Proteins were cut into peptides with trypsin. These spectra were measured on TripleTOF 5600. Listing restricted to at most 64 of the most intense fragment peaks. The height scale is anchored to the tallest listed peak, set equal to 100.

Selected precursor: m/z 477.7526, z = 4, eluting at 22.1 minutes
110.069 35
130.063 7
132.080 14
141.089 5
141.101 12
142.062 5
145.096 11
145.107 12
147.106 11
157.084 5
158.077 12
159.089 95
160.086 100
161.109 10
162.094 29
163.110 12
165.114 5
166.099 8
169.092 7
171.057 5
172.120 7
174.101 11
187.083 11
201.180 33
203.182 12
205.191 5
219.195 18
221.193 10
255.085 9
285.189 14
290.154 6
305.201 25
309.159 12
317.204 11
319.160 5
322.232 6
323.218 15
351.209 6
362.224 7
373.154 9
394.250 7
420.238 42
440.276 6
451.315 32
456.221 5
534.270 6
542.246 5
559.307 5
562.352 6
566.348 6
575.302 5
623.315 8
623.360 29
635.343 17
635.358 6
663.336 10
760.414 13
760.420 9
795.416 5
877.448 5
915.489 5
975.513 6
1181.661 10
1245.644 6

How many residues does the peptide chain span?
12 residues long.

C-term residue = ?
K, lysine.

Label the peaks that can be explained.
451.32 (y1 +K[+304.2054]) | 566.35 (y2 +D) | 623.36 (y3 +G) | 760.42 (y4 +H) | 1245.64 (y9) | 420.24 (b1 +[+304.2054]-D) | 663.34 (b3 +GW) | 635.34 (a3) | 373.15 (internal PAM[+15.9949]G) | 110.07 (imm H) | 159.09 (imm W)

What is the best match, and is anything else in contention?
[+304.2054]-DGWPAM[+15.9949]GIHGDK[+304.2054]
Reliability: 99%
Also possible: nothing close